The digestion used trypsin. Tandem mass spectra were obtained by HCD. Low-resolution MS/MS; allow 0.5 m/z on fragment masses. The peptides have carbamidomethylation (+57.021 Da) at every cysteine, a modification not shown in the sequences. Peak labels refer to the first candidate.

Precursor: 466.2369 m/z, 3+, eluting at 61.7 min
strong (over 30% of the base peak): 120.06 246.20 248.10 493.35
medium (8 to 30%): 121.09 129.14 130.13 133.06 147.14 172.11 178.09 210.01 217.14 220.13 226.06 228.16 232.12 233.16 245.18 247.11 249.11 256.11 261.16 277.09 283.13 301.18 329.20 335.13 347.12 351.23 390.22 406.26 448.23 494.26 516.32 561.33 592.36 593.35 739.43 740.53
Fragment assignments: 147.14: y1, 246.20: y2, 406.26: y3, 493.35: y4, 592.36: y5, 739.43: y6, 261.16: b2, 390.22: b3, 561.33: b5, 129.14: y1-18, 233.16: a2, 120.06: immonium F, 494.26: y4 isotope, 593.35: y5 isotope, 740.53: y6 isotope
Call: IFENGPFVSCVK
Estimated confidence: 0.99
PTMs: only the fixed ones
Calculated mass: 1395.6857 Da
Mass error: +2.3 ppm
Intensity explained: 55%
Cleavages seen: 9 of 11
Observed mass: 1395.689 Da